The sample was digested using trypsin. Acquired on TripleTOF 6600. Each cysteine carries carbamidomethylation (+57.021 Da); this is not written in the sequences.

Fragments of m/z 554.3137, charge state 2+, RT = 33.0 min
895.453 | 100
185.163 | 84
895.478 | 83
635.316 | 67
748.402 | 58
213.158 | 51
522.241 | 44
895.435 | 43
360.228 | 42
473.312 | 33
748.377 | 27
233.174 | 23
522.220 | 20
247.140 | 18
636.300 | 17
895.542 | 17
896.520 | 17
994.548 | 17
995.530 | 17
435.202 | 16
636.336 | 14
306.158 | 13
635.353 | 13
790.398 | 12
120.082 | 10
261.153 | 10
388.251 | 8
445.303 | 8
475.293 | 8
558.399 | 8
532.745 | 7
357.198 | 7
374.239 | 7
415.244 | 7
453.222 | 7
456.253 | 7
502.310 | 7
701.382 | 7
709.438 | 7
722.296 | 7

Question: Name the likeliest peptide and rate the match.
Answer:
  IVFILSEMR (secure)

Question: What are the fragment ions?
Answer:
Imm-F	120.08
a2	185.16
b2	213.16
y2	306.16
b3	360.23
y3	435.20
b4	473.31
y4	522.24
y5	635.32
y6	748.40
y7	895.48
y8	994.55